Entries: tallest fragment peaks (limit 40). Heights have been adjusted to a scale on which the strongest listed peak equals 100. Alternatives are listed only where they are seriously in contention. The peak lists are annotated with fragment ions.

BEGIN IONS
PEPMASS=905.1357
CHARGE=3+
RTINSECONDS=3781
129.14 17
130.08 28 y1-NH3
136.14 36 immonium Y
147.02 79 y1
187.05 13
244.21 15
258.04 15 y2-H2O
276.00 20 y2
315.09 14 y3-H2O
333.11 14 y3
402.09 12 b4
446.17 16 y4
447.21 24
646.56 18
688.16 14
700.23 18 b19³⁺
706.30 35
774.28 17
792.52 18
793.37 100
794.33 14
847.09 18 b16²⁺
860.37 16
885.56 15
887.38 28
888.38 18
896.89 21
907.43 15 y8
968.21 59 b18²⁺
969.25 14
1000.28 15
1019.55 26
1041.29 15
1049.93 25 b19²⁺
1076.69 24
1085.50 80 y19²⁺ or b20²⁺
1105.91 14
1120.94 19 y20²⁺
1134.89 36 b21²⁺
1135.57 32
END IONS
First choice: ASNEAAKNPALRLQLDNQYAVLGEQ, 0.90
Formula: C116H189N35O40; Matched intensity: 49%; Bonds covered: 10 of 24; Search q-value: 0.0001; Precursor neutral mass: 2712.385 Da; Residues whose order the peaks leave open: A1-E4, A6-D16, A20-V21

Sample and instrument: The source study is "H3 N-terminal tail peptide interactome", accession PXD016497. The biological source of the sample is Xenopus laevis. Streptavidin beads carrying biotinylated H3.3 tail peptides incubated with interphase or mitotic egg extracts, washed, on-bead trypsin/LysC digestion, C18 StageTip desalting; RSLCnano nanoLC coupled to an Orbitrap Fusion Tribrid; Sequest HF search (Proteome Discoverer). Recorded for this sample: material: egg extract; extract: biotinylated H3.3 N-terminal tail peptide pull-down, streptavidin beads. Proteins were cut into peptides with trypsin. Dissociation method: HCD. Fragment m/z values are accurate only to about 0.5.